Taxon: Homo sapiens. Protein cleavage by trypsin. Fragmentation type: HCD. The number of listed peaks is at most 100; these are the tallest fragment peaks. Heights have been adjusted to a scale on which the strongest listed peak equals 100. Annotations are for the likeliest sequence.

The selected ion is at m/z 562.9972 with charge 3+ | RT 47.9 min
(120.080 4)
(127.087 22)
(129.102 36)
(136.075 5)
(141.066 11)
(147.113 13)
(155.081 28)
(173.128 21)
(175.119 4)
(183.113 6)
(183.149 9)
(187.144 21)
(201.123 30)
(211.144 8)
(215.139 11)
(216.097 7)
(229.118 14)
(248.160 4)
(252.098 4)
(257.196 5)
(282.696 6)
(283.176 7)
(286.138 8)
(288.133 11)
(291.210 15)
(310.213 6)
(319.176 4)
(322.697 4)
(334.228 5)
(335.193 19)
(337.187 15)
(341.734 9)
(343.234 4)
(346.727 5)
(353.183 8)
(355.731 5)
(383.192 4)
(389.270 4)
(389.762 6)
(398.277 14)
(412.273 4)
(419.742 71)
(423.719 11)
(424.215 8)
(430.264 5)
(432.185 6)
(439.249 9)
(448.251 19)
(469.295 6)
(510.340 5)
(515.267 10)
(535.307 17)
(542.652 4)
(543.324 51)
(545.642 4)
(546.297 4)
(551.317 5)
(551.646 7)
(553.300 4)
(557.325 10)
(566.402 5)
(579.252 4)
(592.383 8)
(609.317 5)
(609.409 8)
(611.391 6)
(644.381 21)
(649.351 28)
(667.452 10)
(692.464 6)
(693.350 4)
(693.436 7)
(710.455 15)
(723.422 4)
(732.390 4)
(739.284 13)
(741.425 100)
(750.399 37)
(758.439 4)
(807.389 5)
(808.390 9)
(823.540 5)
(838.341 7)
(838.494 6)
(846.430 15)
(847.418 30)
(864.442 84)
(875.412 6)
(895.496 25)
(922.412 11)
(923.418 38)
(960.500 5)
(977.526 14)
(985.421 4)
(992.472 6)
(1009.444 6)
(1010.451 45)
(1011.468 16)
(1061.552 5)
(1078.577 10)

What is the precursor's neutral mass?
Multiplying (m/z − 1.00728) by 3 gives a neutral mass of 1685.970 Da.

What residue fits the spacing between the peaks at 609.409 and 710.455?
They sit 101.046 apart, and that matches threonine (T) (residue mass 101.048).

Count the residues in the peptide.
15 residues in total.

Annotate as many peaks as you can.
y1 +K 147.113 | y2 +T 248.160 | y3 +S 335.193 | y5 +SI 535.307 | y6 +N 649.351 | y7 +T 750.399 | y8 +N 864.442 | y9 +I 977.526 | y10 +T 1078.577 | y14²⁺ 758.439 | b4 510.340 | b5 +V 609.409 | b6 +T 710.455 | b6²⁺ 355.731 | b7 +I 823.540 | b7²⁺ 412.273 | b8²⁺ +N 469.295 | y1-H2O 129.102 | y4-H2O 430.264 | y7-H2O 732.390 | y8-H2O 846.430 | y8-NH3 847.418 | y8-H2O²⁺ 423.719 | y8-NH3²⁺ 424.215 | y9-NH3 960.500 | y10-NH3 1061.552 | b2-NH3 283.176 | b5-NH3 592.383 | b6-NH3 693.436 | b6-H2O²⁺ 346.727 | p-NH3³⁺ 557.325 | int PIV 310.213

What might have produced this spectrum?
[Carbamyl]-KKPIVTINTNSISTK
Conf.: 0.99
Probable co-eluting peptide: LSDDFDSPVK, charge 2, m/z 561.77; its peaks: b2 201.123 | y3 343.234 | y7 807.389 | y8 922.412 | y9 1009.444